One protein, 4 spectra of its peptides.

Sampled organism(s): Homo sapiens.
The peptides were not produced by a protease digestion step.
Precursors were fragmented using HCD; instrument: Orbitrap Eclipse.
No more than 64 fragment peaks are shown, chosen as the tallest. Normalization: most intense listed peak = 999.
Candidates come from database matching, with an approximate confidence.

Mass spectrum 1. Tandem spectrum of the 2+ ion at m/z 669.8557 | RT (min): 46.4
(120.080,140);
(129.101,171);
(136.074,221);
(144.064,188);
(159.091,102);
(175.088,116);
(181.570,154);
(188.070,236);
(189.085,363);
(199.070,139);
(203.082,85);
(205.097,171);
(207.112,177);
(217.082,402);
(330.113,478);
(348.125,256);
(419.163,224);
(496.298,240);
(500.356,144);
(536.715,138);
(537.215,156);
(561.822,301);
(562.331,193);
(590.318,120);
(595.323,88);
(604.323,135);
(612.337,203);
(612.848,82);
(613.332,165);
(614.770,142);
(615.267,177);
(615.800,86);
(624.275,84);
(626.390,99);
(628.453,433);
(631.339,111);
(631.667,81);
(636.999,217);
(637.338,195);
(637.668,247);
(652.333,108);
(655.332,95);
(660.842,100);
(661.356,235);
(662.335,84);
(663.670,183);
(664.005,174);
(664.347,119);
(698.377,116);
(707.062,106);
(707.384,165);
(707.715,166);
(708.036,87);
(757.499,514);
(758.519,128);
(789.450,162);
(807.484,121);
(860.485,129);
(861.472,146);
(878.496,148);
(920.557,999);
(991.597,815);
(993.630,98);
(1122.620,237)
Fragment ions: 136.074: imm. Y, 189.085: a2, 199.070: b2-H2O, 217.082: b2, 330.113: b3-H2O, 348.125: b3, 419.163: b4, 496.298: y8++, 500.356: y4, 561.822: y9++, 612.337: y10++, 628.453: y5, 660.842: precursor-H2O++, 661.356: precursor-NH3++, 757.499: y6, 920.557: y7, 991.597: y8, 1122.620: y9
Interpretation: DTMAYEKRVLI, probability 0.99

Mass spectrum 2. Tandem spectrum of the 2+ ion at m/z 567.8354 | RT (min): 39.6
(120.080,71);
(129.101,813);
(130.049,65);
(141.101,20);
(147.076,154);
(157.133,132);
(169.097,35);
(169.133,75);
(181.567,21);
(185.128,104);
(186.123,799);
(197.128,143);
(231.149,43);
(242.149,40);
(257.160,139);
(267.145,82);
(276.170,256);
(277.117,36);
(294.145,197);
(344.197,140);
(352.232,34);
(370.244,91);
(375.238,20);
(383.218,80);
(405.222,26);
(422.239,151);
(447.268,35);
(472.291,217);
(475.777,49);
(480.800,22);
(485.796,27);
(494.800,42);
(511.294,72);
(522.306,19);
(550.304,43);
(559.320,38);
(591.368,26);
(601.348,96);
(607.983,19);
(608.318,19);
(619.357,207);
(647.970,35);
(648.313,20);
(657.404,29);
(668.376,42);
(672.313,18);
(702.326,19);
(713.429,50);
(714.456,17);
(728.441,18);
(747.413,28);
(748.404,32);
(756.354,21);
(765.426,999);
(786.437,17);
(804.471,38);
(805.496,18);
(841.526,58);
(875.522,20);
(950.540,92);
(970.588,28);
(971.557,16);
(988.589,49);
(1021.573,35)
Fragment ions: 120.080: imm. F, 130.049: y1-NH3, 147.076: y1, 157.133: a2, 169.133: int PV-CO, 185.128: b2, 186.123: int GK, 197.128: int PV, 242.149: b3, 257.160: int AGK, 276.170: int FK, 277.117: y2-NH3, 294.145: y2, 344.197: int PVF, 352.232: b4-H2O, 370.244: b4, 375.238: int VFK, 383.218: y6++, 422.239: y3, 447.268: y7++, 472.291: int KPVF, 475.777: y8++, 485.796: b9-H2O++, 494.800: b9++, 511.294: y9++, 522.306: int VFKF, 559.320: precursor-NH3++, 619.357: int PVFKF, 668.376: y5, 713.429: b7, 748.404: y6-NH3, 765.426: y6, 841.526: b8, 950.540: y8, 970.588: b9-H2O, 971.557: b9-NH3, 988.589: b9, 1021.573: y9
Interpretation: LAGKPVFKFQ, probability 0.99

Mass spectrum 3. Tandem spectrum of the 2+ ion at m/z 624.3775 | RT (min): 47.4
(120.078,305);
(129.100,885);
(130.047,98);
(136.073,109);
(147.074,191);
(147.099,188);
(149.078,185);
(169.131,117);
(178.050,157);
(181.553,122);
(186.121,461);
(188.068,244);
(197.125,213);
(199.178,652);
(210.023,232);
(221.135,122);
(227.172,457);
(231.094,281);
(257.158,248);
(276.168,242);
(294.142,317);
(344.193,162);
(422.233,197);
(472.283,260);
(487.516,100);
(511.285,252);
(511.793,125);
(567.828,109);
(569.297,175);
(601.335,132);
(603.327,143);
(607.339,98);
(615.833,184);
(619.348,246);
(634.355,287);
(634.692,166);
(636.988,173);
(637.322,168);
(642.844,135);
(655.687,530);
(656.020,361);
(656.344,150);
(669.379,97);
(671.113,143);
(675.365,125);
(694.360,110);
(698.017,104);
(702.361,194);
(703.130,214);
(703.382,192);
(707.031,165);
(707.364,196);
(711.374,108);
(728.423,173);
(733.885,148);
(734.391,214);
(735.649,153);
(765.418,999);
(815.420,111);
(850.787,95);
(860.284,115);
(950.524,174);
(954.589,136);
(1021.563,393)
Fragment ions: 120.078: imm. F, 130.047: y1-NH3, 147.074: y1, 199.178: a2, 227.172: b2, 257.158: int AGK, 294.142: y2, 344.193: int PVF, 422.233: y3, 472.283: int KPVF, 511.285: y9++, 567.828: y10++, 569.297: y4, 619.348: int PVFKF, 765.418: y6, 950.524: y8, 954.589: b9, 1021.563: y9
Interpretation: LLAGKPVFKFQ, probability 0.99

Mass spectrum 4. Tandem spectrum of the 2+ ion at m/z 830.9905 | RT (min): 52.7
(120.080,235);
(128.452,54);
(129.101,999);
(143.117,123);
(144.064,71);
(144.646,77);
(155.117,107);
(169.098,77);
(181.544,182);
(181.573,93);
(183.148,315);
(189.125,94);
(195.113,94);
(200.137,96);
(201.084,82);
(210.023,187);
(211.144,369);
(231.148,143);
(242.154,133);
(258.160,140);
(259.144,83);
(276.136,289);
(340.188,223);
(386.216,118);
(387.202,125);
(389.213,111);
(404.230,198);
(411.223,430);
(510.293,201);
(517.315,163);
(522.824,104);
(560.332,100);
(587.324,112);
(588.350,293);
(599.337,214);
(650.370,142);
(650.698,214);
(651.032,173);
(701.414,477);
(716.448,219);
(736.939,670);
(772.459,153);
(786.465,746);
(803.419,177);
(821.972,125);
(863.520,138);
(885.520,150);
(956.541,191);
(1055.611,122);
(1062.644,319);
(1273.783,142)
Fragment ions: 120.080: imm. F, 169.098: int AP, 183.148: int PL-CO, 189.125: y2, 211.144: int PL, 258.160: b2-H2O, 259.144: b2-NH3, 276.136: int FQ, 340.188: int PLE, 386.216: b3-H2O, 387.202: b3-NH3, 404.230: b3, 411.223: int APLE, 510.293: int PLEAV, 517.315: b4, 522.824: b9-H2O++, 588.350: b5, 599.337: y6, 701.414: b12++, 716.448: b6, 736.939: b13++, 786.465: b14++, 821.972: precursor-H2O++, 863.520: b7, 1055.611: y10-H2O, 1062.644: b9
Interpretation: KFQLAKFKAPLEAVA, probability 0.99

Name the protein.
Secretoglobin family 1D member 1 (SCGB1D1, O95968).

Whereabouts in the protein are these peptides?
LLAGKPVFKFQ (35-45), LAGKPVFKFQ (36-45), KFQLAKFKAPLEAVA (43-57), DTMAYEKRVLI (67-77).

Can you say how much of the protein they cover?
Coverage = 34/90 residues = 38%.